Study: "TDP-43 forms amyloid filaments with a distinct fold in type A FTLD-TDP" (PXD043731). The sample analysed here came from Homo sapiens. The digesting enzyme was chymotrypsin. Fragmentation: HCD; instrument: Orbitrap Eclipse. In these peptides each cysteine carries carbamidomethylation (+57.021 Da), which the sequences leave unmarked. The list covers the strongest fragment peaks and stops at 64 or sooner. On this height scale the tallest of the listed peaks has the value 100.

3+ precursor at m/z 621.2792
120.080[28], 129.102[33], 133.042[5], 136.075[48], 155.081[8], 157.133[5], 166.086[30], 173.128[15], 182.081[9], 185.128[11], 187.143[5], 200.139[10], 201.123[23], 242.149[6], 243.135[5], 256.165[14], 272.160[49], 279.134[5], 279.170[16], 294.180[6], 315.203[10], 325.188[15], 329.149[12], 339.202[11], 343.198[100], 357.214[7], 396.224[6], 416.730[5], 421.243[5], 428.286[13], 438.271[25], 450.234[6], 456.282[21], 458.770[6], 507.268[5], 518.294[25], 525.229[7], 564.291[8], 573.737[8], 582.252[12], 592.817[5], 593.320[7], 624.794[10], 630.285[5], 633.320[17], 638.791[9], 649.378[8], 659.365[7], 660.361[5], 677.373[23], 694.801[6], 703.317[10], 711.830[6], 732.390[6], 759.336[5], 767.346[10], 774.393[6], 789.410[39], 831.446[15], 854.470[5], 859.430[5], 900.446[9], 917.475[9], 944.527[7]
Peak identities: {"166.086": "y1 +F", "329.149": "y2 +Y", "659.365": "b5", "774.393": "b6 +D", "525.229": "b8(2+) +CD", "582.252": "b9(2+) +N", "638.791": "b10(2+) +L", "703.317": "b11(2+) +E", "767.346": "b12(2+) +Q", "573.737": "b9-NH3(2+)", "630.285": "b10-NH3(2+)", "694.801": "b11-NH3(2+)", "133.042": "a1", "357.214": "int. KID", "120.080": "imm. F", "136.075": "imm. Y"}
Call: CRTKIDCDNLEQYF
Confidence in the match: 0.99
Molecular formula: C78H120N22O27S2
Monoisotopic mass: 1860.8135 Da
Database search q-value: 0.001
Protein: ATP-dependent RNA helicase DDX1 (DDX1, Q92499)
Position in protein: 513-526
Precursor neutral mass: 1860.816 Da
Likely co-fragmented peptide: LQQHGIPGLQGVDTREL, 3+, precursor 621.00. Ions: b2 242.149, b4 507.268, y4 518.294, b5 564.291, y5 633.320, b6 677.373, y6 732.390, y7 789.410, b8 831.446, y8 917.475, b9 944.527